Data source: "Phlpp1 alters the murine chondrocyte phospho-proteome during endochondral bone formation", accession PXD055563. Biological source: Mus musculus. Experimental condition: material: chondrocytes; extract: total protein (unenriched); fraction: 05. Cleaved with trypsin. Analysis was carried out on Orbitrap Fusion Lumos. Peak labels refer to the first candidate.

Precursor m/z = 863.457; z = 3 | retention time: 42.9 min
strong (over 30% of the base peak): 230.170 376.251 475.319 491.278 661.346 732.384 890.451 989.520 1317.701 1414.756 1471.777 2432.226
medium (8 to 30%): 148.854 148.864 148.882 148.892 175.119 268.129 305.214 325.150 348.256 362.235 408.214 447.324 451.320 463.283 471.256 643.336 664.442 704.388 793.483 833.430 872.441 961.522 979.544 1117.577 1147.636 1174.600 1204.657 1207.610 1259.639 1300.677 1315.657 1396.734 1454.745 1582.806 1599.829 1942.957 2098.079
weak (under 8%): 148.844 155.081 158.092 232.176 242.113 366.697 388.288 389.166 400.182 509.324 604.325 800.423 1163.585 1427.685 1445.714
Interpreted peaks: 175.119 y1 +R | 664.442 y3 +GK[+304.2071] | 793.483 y4 +E | 979.544 y6 +GE | 1147.636 y8 +PA | 1204.657 y9 +G | 1317.701 y10 +P[+15.9949] | 1414.756 y11 +P | 1471.777 y12 +G | 1599.829 y13 +Q | 800.423 y13++ | 2098.079 y19 | 362.235 b1 +[+304.2071]-G | 491.278 b2 +E | 604.325 b3 +P[+15.9949] | 661.346 b4 +G | 732.384 b5 +A | 833.430 b6 +T | 890.451 b7 +G | 989.520 b8 +V | 1117.577 b9 +Q | 1174.600 b10 +G | 158.092 y1-NH3 | 1300.677 y10-NH3 | 1454.745 y12-NH3 | 1582.806 y13-NH3 | 643.336 b4-H2O | 872.441 b7-H2O | 463.283 a2 | 704.388 a5 | 961.522 a8 | 155.081 int. GP | 242.113 int. P[+15.9949]GA | 268.129 int. GPP[+15.9949] | 325.150 int. GPP[+15.9949]G | 400.182 int. P[+15.9949]GATG | 305.214 intact tag
Potential peptides: {"[+304.2071]-GEP[+15.9949]GATGVQGPP[+15.9949]GPAGEEGK[+304.2071]R": 0.90}
Modifications: a TMTpro tag on the N-terminus, oxidation on P3, oxidation on P12 and a TMTpro tag on K20
Explained intensity: 64%
Measured neutral mass: 2587.349 Da
Residues whose order the peaks leave open: P14-A15, G16-E17, G19-K20